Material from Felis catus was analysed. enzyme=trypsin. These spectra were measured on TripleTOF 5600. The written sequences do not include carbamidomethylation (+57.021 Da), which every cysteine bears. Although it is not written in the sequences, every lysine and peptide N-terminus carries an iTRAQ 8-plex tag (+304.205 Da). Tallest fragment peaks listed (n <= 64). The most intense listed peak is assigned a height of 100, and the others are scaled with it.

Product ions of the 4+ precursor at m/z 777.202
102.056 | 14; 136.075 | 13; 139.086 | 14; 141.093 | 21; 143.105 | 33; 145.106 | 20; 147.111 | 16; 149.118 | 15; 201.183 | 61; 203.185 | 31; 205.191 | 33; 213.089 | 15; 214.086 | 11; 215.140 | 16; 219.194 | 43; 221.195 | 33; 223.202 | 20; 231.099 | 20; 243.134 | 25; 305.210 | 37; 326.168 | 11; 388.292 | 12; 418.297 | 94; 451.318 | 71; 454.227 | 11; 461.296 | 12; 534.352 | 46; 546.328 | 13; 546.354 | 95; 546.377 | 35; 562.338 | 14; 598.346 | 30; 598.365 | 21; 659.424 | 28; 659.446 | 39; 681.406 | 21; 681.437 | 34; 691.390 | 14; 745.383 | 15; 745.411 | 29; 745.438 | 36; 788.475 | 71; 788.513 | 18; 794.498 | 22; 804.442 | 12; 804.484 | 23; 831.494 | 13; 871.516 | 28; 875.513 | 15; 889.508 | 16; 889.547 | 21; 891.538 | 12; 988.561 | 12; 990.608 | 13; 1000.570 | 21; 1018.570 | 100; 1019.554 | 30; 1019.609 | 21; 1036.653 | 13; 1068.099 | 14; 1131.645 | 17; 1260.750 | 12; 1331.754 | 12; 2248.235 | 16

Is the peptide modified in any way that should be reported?
Yes, it is modified: oxidation on M17.

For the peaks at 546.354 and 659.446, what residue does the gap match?
Spacing 113.092 -> leucine or isoleucine (L/I), residue mass 113.084.

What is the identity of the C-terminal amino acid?
It is lysine (K).

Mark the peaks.
ion	m/z
imm. E	102.056
tag ion	305.210
b1	418.297
y1	451.318
y2-CH4SO	534.352
b2	546.354
y2	598.346
b3	659.446
int(KEE)	691.390
y3	745.411
b4	788.475
y8^2+	831.494
b5-H2O	871.516
b6-H2O	1000.570
b6	1018.570
b13^2+	1068.099
b7	1131.645
b9	1331.754

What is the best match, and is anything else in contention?
  LQLETEIEALKEELLFM[+15.9949]K	firm, 99%

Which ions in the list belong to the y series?
y1, y2, y3 and y8.

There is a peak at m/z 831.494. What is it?
The peak at m/z 831.494 is assigned to y8^2+, which represents the last 8 residues (KEELLFMK), charge 2+.

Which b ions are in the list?
b1, b2, b3, b4, b6, b7, b9 and b13.